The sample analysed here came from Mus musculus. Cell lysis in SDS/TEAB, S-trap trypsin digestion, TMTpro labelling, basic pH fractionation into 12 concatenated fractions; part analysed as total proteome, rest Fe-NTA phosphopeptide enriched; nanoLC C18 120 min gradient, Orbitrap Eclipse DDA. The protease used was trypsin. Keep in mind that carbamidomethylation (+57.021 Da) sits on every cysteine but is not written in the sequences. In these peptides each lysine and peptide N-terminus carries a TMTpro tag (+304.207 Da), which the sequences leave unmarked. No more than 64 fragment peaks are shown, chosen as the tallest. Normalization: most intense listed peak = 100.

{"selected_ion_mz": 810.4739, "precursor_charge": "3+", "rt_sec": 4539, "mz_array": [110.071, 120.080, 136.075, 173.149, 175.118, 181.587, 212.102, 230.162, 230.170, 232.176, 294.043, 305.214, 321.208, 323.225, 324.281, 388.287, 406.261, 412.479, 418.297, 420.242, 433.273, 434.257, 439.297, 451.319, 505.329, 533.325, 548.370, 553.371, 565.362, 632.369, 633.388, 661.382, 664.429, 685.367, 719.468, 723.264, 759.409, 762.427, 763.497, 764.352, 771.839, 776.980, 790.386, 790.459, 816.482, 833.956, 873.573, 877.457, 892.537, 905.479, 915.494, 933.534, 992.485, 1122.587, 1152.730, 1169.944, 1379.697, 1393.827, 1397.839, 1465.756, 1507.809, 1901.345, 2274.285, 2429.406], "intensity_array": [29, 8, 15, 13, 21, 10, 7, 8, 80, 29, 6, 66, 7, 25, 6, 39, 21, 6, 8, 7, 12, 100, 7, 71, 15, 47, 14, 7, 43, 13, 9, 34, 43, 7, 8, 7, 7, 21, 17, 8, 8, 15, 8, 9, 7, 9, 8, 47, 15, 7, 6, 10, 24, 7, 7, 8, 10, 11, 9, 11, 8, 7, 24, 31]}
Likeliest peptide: EVQTN(+0.98)DLKEVVNK [near certain]
PTMs: deamidation on N5
Molecular formula: C88[13C]21H184N20[15N]6O34
Monoisotopic mass: 2428.3995 Da
Mass error: +0.2 ppm
Intensity explained: 53%
Bond coverage: 11 of 12
Residues whose order the peaks leave open: L7-K8
Fragment ions: 305.214 cleaved tag; 406.261 a1; 434.257 b1; 451.319 y1; 505.329 a2; 533.325 b2; 565.362 y2; 633.388 a3; 661.382 b3; 664.429 y3; 719.468 y7++; 762.427 b4; 763.497 y4; 776.980 y8++; 790.459 int. DLKE; 833.956 b9++; 877.457 b5; 892.537 y5; 992.485 b6; 2429.406 precursor